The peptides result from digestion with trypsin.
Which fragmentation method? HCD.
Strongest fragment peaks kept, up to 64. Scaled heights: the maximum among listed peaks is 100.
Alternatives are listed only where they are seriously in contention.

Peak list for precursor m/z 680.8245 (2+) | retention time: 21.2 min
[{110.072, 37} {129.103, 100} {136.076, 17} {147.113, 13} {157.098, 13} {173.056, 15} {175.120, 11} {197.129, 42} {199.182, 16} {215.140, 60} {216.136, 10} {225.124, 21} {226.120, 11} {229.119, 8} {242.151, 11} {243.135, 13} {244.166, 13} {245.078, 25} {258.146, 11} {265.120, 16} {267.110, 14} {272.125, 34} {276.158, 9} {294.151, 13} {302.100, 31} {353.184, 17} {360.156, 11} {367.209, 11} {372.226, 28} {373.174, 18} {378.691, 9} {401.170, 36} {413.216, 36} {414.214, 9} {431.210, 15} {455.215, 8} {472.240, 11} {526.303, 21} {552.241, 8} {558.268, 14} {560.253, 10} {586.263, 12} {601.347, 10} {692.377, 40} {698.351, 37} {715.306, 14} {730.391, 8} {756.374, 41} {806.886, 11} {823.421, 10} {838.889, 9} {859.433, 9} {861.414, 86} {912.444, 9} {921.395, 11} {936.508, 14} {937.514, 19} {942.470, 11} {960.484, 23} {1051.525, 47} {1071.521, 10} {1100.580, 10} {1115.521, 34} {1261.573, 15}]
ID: VGDEVYGDIHEK (prob. 99%)
Formula: C59H89N15O22
Calculated monoisotopic mass: 1359.6307 Da
Mass error: +2.8 ppm
Backbone bonds with an ion: 10 of 11
Fragment matches:
[{110.072, 37} [immonium H] {129.103, 100} [a2] {136.076, 17} [immonium Y] {147.113, 13} [y1] {157.098, 13} [b2] {173.056, 15} [none] {175.120, 11} [none] {197.129, 42} [none] {199.182, 16} [none] {215.140, 60} [none] {216.136, 10} [none] {225.124, 21} [none] {226.120, 11} [none] {229.119, 8} [none] {242.151, 11} [none] {243.135, 13} [none] {244.166, 13} [none] {245.078, 25} [none] {258.146, 11} [y2-H2O] {265.120, 16} [none] {267.110, 14} [none] {272.125, 34} [b3] {276.158, 9} [y2] {294.151, 13} [none] {302.100, 31} [internal-GDE] {353.184, 17} [none] {360.156, 11} [none] {367.209, 11} [none] {372.226, 28} [none] {373.174, 18} [a4] {378.691, 9} [none] {401.170, 36} [b4] {413.216, 36} [y3] {414.214, 9} [none] {431.210, 15} [y7 2+] {455.215, 8} [none] {472.240, 11} [none] {526.303, 21} [y4] {552.241, 8} [none] {558.268, 14} [none] {560.253, 10} [none] {586.263, 12} [none] {601.347, 10} [none] {692.377, 40} [none] {698.351, 37} [y6] {715.306, 14} [none] {730.391, 8} [none] {756.374, 41} [none] {806.886, 11} [none] {823.421, 10} [none] {838.889, 9} [none] {859.433, 9} [none] {861.414, 86} [y7] {912.444, 9} [none] {921.395, 11} [none] {936.508, 14} [none] {937.514, 19} [none] {942.470, 11} [y8-H2O] {960.484, 23} [y8] {1051.525, 47} [none] {1071.521, 10} [y9-H2O] {1100.580, 10} [none] {1115.521, 34} [none] {1261.573, 15} [y11]]